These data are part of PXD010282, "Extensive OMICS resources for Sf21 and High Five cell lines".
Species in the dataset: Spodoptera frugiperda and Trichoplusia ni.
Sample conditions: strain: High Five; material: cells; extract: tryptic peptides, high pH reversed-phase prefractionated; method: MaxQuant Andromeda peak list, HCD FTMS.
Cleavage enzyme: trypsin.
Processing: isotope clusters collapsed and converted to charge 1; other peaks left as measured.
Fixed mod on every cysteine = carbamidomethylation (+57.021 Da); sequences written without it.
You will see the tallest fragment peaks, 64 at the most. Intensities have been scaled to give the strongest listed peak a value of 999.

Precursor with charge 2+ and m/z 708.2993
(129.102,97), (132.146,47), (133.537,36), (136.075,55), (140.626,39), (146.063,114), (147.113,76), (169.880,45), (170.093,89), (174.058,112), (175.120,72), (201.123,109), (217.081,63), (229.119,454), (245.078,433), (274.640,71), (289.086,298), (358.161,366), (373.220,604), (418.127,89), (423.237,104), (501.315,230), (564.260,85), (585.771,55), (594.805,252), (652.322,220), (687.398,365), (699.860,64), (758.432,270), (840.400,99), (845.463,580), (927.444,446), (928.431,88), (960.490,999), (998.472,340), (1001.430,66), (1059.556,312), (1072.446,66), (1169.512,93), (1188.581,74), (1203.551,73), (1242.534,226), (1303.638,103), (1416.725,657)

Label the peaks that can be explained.
129.102: y1-H2O, 136.075: imm. Y, 146.063: a1, 147.113: y1, 174.058: b1, 289.086: b2, 418.127: b3, 564.260: y9 2+, 840.400: y6, 998.472: y8, 1242.534: y10

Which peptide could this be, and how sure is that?
[+42.0106]-MDEASMNRYEK [0.99]

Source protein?
Blastoderm-specific protein 25D-like (LOC113497205, A0A7E5VVY2, Trichoplusia ni), residues 1 to 11.

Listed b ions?
b1, b2 and b3.

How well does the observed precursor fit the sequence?
That is an error of -1.2 ppm, since the calculated m/z is 708.3001.

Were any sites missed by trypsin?
1 missed, following R8.